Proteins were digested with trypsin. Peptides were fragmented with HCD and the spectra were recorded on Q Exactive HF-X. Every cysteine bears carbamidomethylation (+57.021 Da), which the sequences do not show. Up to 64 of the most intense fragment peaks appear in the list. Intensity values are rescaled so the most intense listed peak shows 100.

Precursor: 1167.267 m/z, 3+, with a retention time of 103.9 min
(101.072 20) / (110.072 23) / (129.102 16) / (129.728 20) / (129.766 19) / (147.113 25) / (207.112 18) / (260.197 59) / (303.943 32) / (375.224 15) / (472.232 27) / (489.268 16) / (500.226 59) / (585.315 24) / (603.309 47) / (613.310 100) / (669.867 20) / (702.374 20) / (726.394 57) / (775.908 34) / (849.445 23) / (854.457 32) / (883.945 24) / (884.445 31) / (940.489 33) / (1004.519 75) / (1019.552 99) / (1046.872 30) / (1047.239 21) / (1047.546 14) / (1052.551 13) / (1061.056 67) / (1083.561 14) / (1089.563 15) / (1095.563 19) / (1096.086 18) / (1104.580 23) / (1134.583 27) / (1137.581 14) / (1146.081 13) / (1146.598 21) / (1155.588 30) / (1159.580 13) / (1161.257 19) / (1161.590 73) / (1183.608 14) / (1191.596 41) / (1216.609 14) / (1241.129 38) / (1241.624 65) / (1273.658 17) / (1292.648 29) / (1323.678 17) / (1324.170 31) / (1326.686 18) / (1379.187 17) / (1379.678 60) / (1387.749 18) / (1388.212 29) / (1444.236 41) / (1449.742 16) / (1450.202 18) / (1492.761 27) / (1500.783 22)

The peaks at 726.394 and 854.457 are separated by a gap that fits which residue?
The distance between the peaks is 128.063, which fits the residue mass of glutamine (Q), 128.059.

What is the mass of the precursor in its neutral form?
First m/z − 1.00728, then × 3: 3498.779 Da.

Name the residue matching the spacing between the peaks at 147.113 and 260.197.
The residue mass of leucine or isoleucine (L/I) is 113.084, which matches the gap of 113.084.

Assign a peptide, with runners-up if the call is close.
SFQHLLQTLNRPDSELQLSTGN[Deamidated]GLFVNNDLK [99%]

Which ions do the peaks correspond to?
[(101.072, "imm(Q)"), (110.072, "imm(H)"), (129.102, "y1-H2O"), (147.113, "y1"), (207.112, "a2"), (260.197, "y2"), (375.224, "y3"), (472.232, "a4"), (489.268, "y4"), (500.226, "b4"), (585.315, "a5"), (603.309, "y5"), (613.310, "b5"), (669.867, "b11^2+"), (702.374, "y6"), (726.394, "b6"), (775.908, "b13^2+"), (849.445, "y7"), (854.457, "b7"), (883.945, "b15^2+"), (884.445, "b15^2+ 13C"), (940.489, "b16^2+"), (1004.519, "b17^2+"), (1019.552, "y9"), (1052.551, "b18-NH3^2+"), (1061.056, "b18^2+"), (1095.563, "b19-H2O^2+"), (1104.580, "b19^2+"), (1134.583, "y10"), (1146.081, "b20-H2O^2+"), (1146.598, "b20-NH3^2+"), (1159.580, "y21^2+"), (1161.257, "precursor-H2O^3+"), (1161.590, "precursor-NH3^3+"), (1183.608, "b21^2+"), (1191.596, "y11"), (1216.609, "y22^2+"), (1241.129, "b22^2+"), (1241.624, "b22^2+ 13C"), (1292.648, "y12"), (1323.678, "y24^2+"), (1324.170, "y24^2+ 13C"), (1379.187, "y25-NH3^2+"), (1379.678, "y13"), (1444.236, "y26^2+"), (1492.761, "y14"), (1500.783, "y27^2+")]

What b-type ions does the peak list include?
b4, b5, b6, b7, b11, b13, b15, b16, b17, b18, b19, b21 and b22.

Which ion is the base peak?
m/z 613.310 = b5; the first 5 residues (SFQHL), charge 1+.